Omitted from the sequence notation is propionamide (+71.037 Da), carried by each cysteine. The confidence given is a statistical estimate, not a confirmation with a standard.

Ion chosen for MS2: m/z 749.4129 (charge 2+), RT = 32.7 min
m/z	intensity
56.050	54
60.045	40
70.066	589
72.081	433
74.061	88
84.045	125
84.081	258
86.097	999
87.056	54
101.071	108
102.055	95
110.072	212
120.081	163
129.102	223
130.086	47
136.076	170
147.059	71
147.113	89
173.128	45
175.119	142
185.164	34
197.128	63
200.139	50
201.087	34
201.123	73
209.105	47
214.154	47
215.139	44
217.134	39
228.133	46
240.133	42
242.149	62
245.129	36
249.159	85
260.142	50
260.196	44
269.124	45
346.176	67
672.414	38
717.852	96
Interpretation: LYCIYVAIGQKR
Reliability: tentative
Competing matches: none
Precursor neutral mass: 1496.811 Da
Fragment annotation:
86.097: imm. L/I
72.081: imm. V
84.081: imm. K-NH3
136.076: imm. Y
175.119: y1
84.045: imm. Q-NH3
101.071: imm. Q
249.159: a2
242.149: int AIG
672.414: y6

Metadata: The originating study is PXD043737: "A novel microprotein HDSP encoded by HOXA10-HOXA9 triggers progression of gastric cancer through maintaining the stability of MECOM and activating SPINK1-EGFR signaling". Source species: Homo sapiens. Proteins were subjected to digestion with trypsin. The instrument was Q Exactive HF, and the fragmentation method was HCD.